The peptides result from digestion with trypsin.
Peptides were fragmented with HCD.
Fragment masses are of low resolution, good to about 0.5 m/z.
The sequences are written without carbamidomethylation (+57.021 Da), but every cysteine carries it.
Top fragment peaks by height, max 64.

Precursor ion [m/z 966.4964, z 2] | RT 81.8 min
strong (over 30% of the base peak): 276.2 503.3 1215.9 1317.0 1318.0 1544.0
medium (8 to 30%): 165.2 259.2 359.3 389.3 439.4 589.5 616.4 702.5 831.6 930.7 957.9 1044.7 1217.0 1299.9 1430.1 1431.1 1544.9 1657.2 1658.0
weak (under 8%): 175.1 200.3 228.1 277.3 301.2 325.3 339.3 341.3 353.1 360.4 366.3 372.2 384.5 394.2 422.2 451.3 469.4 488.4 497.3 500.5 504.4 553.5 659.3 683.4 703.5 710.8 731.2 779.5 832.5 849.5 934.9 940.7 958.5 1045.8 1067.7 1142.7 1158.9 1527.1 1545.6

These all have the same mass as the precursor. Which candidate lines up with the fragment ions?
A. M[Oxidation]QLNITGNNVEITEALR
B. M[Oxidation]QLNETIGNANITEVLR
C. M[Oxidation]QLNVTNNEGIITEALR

Candidate A: M[Oxidation]QLNITGNNVEITEALR. Matched b and y ion counts: 19 for A, 8 for B and 12 for C.

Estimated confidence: 99%
Identified fragments: 1317.0 = y12, 1215.9 = y11, 1544.0 = y14, 276.2 = b2, 1318.0 = y12 isotope, 503.3 = b4, 616.4 = b5, 831.6 = y7, 389.3 = b3, 589.5 = y5, 1217.0 = y11 isotope, 1430.1 = y13, 1657.2 = y15, 1044.7 = y9, 930.7 = y8, 1658.0 = y15 isotope, 359.3 = y3, 1544.9 = y14 isotope, 259.2 = b2-NH3, 1431.1 = y13 isotope, 1299.9 = y12-NH3, 702.5 = y6, 957.9 = parent-H2O^2+, 1158.9 = y10, 488.4 = y4, 372.2 = b3-NH3, 832.5 = y7 isotope, 504.4 = b4 isotope, 341.3 = y3-H2O, 703.5 = y6 isotope, 1045.8 = y9 isotope, 175.1 = y1